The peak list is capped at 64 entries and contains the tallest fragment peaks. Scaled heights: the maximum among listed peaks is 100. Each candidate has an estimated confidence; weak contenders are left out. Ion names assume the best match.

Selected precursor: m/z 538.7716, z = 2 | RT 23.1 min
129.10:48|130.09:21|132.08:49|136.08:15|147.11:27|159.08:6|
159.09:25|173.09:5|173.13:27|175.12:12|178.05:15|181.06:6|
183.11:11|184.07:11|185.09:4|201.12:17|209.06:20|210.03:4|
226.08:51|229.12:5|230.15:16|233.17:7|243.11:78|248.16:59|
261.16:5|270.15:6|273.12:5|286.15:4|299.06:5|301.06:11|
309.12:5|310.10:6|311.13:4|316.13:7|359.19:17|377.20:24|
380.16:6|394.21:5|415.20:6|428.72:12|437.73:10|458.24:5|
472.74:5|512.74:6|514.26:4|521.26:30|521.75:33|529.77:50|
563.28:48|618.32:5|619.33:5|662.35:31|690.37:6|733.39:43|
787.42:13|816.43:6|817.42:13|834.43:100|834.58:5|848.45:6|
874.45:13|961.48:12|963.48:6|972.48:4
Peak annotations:
- 147.11: y1
- 248.16: y2
- 377.20: y3
- 563.28: y4
- 662.35: y5
- 733.39: y6
- 834.43: y7
- 243.11: b2
- 415.20: b4
- 514.26: b5
- 129.10: y1-H2O
- 130.09: y1-NH3
- 230.15: y2-H2O
- 359.19: y3-H2O
- 816.43: y7-H2O
- 472.74: y8-H2O++
- 226.08: b2-NH3
- 529.77: prec-H2O++
- 173.09: int(TA)
- 286.15: int(VW)
- 316.13: int(WE)
- 458.24: int(TAVW)
- 159.09: imm(W)
Possible peptides:
1. NQTAVWETK | 0.99
Modifications: none | Calculated mass: 1075.5298 Da | Share of listed intensity explained: 61% | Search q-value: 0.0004 | Source protein: ATP synthase peripheral stalk subunit OSCP, mitochondrial (atp5po, Q54RA8) | Location: 274-282 | Protein's organism: Dictyostelium discoideum | Order taken from the database: N1-Q2

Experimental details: Sampled organism(s): Dictyostelium discoideum. The protein sample was treated with trypsin for digestion. Instrument and fragmentation method: Q Exactive Plus, HCD.